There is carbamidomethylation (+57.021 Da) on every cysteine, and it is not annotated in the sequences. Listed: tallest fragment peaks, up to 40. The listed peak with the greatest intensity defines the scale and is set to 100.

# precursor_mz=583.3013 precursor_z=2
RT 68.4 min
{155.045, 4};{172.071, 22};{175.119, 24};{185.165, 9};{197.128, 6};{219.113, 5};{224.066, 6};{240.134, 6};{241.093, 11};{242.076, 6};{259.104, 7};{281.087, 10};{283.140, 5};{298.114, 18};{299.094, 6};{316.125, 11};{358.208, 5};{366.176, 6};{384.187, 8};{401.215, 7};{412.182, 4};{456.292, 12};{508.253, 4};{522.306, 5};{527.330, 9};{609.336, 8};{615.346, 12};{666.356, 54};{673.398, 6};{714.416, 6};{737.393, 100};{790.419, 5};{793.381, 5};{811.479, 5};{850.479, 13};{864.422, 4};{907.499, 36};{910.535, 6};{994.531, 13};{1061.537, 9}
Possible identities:
- NGSGIAGSFTVR [almost certain]
Mods: none
Error: -0.6 ppm
Intensity explained: 69%
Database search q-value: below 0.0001
From protein: Large ribosomal subunit protein bL19 (rplS, Q5LNE8)
Position in protein: 54-65
Organism: Ruegeria pomeroyi
Peak identities: 155.045: b2-NH3, 172.071: b2, 175.119: y1, 241.093: b3-H2O, 242.076: b3-NH3, 259.104: b3, 298.114: b4-H2O, 316.125: b4, 358.208: y3-NH3, 412.182: b5-NH3, 522.306: y4, 609.336: y5, 666.356: y6, 737.393: y7, 850.479: y8, 907.499: y9, 994.531: y10

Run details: The study covers Alteromonas macleodii and Ruegeria pomeroyi DSS-3. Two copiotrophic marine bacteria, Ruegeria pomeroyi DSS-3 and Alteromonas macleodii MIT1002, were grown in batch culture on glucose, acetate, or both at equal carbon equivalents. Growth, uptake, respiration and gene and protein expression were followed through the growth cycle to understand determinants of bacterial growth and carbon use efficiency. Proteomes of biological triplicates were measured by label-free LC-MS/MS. Recorded for this sample: strain: DSS-3; material: cells; medium: glucose + acetate. Protease used: trypsin. Measurements were performed with Orbitrap Fusion as the instrument.